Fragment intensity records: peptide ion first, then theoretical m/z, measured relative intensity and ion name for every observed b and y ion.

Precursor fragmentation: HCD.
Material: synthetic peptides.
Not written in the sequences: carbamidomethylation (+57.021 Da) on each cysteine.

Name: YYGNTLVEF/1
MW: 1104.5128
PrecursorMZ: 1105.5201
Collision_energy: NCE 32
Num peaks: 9
166.0863 6 y1
295.1288 18 y2
327.1339 100 b2
384.1554 50 b3
394.1973 9 y3
498.1983 47 b4
599.2460 56 b5
712.3301 31 b6
811.3985 10 b7

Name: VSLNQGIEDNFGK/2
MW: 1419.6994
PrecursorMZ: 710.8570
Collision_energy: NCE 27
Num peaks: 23
147.1128 5 y1
187.1077 19 b2
204.1343 17 y2
300.1918 3 b3
351.2027 9 y3
414.2347 11 b4
465.2456 11 y4
504.2433 7 y9 2+
542.2933 11 b5
561.2647 12 y10 2+
580.2725 17 y5
599.3148 3 b6
617.8068 18 y11 2+
661.3228 7 y12 2+
709.3151 50 y6
822.3992 19 y7
879.4207 100 y8
956.4683 2 b9
1007.4792 22 y9
1121.5222 46 y10
1217.5797 6 b11
1234.6062 11 y11
1321.6383 9 y12

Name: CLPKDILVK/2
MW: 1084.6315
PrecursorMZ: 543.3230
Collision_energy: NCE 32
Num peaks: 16
147.1128 30 y1
246.1812 11 y2
274.1220 23 b2
358.2393 4 y6 2+
359.2653 4 y3
371.1747 1 b3
406.7657 29 y7 2+
420.7360 2 b7 2+
463.3077 5 y8 2+
472.3493 8 y4
587.3763 7 y5
614.2966 6 b5
715.4713 5 y6
727.3807 9 b6
812.5240 100 y7
840.4648 14 b7